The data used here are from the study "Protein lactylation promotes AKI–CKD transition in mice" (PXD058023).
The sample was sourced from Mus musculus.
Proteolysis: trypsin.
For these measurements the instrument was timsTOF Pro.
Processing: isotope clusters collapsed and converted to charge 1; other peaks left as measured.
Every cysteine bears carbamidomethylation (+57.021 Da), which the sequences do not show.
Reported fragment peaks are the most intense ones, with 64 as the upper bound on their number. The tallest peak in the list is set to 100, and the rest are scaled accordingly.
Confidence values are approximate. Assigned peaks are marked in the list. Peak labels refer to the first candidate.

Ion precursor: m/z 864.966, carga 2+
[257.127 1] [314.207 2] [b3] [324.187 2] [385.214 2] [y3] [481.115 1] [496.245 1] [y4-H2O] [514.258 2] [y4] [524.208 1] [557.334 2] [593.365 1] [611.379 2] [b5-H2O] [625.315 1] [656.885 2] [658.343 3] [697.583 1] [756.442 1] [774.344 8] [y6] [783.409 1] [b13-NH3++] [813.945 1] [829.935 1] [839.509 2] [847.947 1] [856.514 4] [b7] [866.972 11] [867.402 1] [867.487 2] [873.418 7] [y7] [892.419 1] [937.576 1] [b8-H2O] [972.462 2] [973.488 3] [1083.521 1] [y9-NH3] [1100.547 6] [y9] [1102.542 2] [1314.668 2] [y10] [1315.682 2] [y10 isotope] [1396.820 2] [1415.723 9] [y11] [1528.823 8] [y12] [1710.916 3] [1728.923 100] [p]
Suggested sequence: SLLTK[hydroxyisobutyryl]QVVEMETHK 90%
PTMs: hydroxyisobutyrylation on K5 | Elemental formula: C75H129N19O25S | Theoretical neutral mass: 1727.9128 Da | Bond coverage: 8 of 13 | Protein: Golgin subfamily A member 4 (Golga4, Q91VW5) | Position in protein: 856-869 | Species: Mus musculus | Observed mass: 1727.917 Da